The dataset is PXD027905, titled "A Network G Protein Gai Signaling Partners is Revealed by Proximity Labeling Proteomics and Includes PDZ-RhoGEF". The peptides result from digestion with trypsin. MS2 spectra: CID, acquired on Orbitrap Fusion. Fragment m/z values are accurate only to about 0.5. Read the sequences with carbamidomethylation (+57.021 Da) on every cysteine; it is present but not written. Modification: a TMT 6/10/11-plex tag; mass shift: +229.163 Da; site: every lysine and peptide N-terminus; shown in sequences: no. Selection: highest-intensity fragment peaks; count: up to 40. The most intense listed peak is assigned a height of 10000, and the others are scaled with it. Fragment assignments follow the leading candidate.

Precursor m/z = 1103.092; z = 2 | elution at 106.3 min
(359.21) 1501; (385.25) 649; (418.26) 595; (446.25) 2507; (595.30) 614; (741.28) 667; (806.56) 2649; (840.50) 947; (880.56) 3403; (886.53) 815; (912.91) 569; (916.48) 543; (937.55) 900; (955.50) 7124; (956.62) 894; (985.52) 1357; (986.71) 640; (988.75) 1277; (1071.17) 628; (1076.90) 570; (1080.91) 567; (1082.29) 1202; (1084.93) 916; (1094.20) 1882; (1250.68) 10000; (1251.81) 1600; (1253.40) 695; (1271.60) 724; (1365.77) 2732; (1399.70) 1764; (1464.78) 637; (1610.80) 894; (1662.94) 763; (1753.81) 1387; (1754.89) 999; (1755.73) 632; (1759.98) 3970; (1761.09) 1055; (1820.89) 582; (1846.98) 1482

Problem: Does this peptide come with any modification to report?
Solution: None.

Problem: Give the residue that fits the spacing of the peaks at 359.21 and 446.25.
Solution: A residue mass of 87.03, that of serine (S), matches the observed gap of 87.04.

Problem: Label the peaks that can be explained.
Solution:
| m/z | ion |
|---|---|
| 385.25 | y3 |
| 595.30 | y5 |
| 806.56 | y7 |
| 1250.68 | y11 |
| 1365.77 | y12 |
| 1464.78 | y13 |
| 1662.94 | y15 |
| 1759.98 | y16 |
| 880.56 | y16^2+ |
| 1846.98 | y17 |
| 359.21 | b1 |
| 446.25 | b2 |
| 741.28 | b5 |
| 840.50 | b6 |
| 955.50 | b7 |
| 1271.60 | b10 |
| 1399.70 | b11 |
| 1610.80 | b13 |
| 1820.89 | b15 |
| 916.48 | y8-H2O |
| 937.55 | b7-H2O |
| 418.26 | a2 |
| 1094.20 | prec-H2O^2+ |
| 956.62 | b7 isotope |
| 1251.81 | y11 isotope |
| 1761.09 | y16 isotope |

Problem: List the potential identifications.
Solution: ESPPTVDSTQQPNPLPLR 99%

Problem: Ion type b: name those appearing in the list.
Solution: b1, b2, b5, b6, b7, b10, b11, b13 and b15.

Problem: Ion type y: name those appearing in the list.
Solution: y3, y5, y7, y11, y12, y13, y15, y16 and y17.

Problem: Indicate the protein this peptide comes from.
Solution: Pericentriolar material 1 protein (PCM1, Q15154), residues 1890 to 1907.